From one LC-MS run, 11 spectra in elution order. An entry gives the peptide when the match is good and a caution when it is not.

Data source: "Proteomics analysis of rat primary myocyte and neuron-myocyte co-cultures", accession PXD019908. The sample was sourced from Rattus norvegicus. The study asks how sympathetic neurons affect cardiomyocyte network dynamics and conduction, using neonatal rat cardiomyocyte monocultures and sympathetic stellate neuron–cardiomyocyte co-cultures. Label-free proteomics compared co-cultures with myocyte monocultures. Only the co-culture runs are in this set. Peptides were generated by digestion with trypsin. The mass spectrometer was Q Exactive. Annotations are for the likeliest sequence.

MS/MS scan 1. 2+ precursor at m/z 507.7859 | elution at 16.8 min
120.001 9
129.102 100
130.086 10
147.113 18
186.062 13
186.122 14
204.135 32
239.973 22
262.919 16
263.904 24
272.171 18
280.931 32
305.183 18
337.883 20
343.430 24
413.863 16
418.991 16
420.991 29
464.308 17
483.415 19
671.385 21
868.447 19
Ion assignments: 147.113 -> y1 | 204.135 -> y2 | 305.183 -> y3 | 868.447 -> b9 | 129.102 -> y1-H2O | 130.086 -> y1-NH3 | 186.122 -> y2-H2O
Candidates, best first: {"KRPGAEATGK": "favoured, 70%", "something else": "outside chance, 30%"}

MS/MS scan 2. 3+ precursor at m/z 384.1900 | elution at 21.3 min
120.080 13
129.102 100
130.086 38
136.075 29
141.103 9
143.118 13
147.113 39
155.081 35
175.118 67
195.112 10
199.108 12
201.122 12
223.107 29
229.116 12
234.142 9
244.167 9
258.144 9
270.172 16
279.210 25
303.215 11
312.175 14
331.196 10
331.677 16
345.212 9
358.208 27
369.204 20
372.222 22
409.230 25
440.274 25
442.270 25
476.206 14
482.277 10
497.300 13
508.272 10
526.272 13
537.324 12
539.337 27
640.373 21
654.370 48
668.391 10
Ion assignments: nothing assigned
Candidates, best first: unassigned

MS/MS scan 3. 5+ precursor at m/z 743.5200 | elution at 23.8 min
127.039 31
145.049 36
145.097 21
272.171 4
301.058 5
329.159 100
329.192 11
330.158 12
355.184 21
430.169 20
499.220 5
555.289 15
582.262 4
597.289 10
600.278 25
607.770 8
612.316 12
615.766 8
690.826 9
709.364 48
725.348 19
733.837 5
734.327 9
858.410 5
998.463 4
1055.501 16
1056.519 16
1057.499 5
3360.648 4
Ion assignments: nothing assigned
Candidates, best first: no reliable match

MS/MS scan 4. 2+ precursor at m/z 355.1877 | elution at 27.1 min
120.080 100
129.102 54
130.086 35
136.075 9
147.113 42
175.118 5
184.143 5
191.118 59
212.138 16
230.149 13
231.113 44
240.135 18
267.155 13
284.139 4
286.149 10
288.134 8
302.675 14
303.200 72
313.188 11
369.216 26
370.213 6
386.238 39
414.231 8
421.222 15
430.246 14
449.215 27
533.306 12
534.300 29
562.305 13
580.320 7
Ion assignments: nothing assigned
Candidates, best first: not identified

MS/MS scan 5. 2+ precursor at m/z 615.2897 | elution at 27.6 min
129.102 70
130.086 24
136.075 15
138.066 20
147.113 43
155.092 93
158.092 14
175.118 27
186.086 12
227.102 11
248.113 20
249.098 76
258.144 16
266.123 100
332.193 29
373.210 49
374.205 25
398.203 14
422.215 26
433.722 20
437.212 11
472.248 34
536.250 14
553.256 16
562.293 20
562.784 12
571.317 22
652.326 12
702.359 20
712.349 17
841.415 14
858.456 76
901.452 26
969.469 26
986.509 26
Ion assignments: nothing assigned
Candidates, best first: no reliable match

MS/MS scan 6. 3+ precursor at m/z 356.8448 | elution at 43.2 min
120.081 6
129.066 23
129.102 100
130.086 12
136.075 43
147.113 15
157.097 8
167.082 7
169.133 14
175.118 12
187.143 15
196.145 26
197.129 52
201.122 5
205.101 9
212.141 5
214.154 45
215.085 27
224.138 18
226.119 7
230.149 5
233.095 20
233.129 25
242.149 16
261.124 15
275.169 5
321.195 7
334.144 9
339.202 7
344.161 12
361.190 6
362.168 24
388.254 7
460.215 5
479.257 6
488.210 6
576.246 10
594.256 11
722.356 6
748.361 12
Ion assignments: nothing assigned
Candidates, best first: none found

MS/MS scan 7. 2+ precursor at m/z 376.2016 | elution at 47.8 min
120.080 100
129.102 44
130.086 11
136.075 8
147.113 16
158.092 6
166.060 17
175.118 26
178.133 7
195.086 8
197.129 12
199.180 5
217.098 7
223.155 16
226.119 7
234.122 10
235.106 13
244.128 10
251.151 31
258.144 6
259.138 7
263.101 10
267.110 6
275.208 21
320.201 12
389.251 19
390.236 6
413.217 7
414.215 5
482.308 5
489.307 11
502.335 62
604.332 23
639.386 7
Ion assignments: nothing assigned
Candidates, best first: none found

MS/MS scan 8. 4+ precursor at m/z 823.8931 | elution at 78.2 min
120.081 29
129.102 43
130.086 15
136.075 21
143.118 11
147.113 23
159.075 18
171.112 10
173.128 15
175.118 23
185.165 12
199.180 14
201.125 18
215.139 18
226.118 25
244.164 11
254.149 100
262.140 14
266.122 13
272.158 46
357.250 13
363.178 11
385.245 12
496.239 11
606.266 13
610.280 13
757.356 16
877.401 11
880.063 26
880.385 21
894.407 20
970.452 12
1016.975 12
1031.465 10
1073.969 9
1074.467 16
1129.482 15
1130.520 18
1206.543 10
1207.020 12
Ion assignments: 147.113 -> y1 | 262.140 -> y2 | 496.239 -> y4 | 610.280 -> y5 | 757.356 -> y6 | 894.407 -> y7 | 1031.465 -> y8 | 1130.520 -> y9 | 159.075 -> b2 | 272.158 -> b3 | 385.245 -> b4 | 129.102 -> y1-H2O | 130.086 -> y1-NH3 | 254.149 -> b3-H2O | 244.164 -> a3 | 357.250 -> a4 | 143.118 -> int(GL-CO) | 171.112 -> int(GL) | 215.139 -> int(LT) | 226.118 -> int(PQ) | 266.122 -> int(QH) | 363.178 -> int(PQH) | 120.081 -> F immonium | 136.075 -> Y immonium
Candidates, best first: {"ASLLTGLPQHQNGMYGLHQDVHHFNSFDK via the M+1 peak": "probable, 90%"}
Calculated monoisotopic mass: 3290.5680 Da

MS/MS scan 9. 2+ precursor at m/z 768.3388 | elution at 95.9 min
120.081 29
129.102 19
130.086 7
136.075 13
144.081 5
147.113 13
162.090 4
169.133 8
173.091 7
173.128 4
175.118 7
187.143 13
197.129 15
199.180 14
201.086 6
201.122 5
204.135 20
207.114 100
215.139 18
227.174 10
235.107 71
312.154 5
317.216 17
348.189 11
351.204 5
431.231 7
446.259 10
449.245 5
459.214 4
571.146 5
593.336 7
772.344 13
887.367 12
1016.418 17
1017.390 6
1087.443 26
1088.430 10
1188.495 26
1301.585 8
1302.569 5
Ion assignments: nothing assigned
Candidates, best first: no reliable match

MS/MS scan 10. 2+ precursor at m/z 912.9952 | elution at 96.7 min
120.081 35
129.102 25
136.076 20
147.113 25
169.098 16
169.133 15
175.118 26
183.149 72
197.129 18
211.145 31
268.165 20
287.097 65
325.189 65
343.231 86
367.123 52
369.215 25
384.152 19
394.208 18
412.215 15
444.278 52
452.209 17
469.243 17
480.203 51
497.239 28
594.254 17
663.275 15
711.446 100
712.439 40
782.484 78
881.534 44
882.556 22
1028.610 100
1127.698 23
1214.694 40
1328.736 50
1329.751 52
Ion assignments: nothing assigned
Candidates, best first: no reliable match

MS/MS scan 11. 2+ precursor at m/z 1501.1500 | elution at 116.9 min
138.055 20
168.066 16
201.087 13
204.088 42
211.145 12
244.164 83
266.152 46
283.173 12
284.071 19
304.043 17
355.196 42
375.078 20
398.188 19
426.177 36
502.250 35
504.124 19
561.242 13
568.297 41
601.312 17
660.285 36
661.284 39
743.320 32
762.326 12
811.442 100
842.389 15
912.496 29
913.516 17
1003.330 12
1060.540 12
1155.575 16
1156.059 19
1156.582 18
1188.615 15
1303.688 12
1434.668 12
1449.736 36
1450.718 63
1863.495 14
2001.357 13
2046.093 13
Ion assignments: nothing assigned
Candidates, best first: none found